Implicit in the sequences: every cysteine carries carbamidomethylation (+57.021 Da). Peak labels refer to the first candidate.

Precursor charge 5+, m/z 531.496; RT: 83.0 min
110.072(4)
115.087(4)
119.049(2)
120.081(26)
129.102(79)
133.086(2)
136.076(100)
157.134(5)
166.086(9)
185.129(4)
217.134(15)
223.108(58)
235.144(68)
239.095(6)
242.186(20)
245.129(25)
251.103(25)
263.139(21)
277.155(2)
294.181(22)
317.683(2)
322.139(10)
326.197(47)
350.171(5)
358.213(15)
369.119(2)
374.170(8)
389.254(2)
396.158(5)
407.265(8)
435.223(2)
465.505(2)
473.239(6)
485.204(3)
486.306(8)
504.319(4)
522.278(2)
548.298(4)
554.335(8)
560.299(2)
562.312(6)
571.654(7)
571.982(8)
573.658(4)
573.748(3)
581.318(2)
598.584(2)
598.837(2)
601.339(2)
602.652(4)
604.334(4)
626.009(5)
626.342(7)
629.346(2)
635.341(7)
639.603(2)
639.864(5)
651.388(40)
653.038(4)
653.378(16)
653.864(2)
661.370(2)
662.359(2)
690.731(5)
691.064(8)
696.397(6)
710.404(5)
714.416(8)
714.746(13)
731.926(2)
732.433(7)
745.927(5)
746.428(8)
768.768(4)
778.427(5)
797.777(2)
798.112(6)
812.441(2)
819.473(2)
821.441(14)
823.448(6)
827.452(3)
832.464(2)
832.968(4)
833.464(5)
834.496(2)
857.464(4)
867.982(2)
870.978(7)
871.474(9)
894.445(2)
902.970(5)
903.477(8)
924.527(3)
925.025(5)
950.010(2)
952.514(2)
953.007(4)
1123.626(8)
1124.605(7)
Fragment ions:
ion	m/z
y1 +F	166.086
y2 +K	294.181
y3 +L	407.265
y4 +F	554.335
y5 +P	651.388
y5 2+	326.197
y9	1123.626
y9 2+	562.312
y17 3+	653.038
y18 3+ +L	690.731
y19 3+ +A	714.416
y20 3+ +Y	768.768
y21 3+ +S	797.777
b2 +VY	263.139
b3 +S	350.171
b17 2+	952.514
b17 3+	635.341
y2-NH3	277.155
y3-H2O	389.254
y5-NH3 2+	317.683
b2-H2O	245.129
a2	235.144
internal AL-CO	157.134
internal AL	185.129
internal YS-CO	223.108
internal LK	242.186
internal YS	251.103
internal SYA	322.139
internal PFL	358.213
internal PFE	374.170
internal SYAL	435.223
internal PFEV	473.239
internal YSYA	485.204
internal PFLK	486.306
imm(H)	110.072
imm(F)	120.081
imm(Y)	136.076
y18 3+ M+1	691.064
y19 3+ M+1	714.746
b17 2+ M+1	953.007
Putative peptide: VYSYALALKHANAKPFEVPFLKF (prob. 99%)
Mods: none; Matched intensity: 64%; Neutral mass: 2652.444 Da; Residues the ladder does not order: V1-Y2, A7-K14, P15-E17

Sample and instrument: Species of origin: Homo sapiens. Experimental condition: strain: Jurkat; extract: K-GG peptide immunoprecipitation; method: SILAC triple labelling (light/medium/heavy), basic reversed-phase fractionation; fraction: basic reversed-phase fraction 6. The technique used to fragment the peptides was HCD.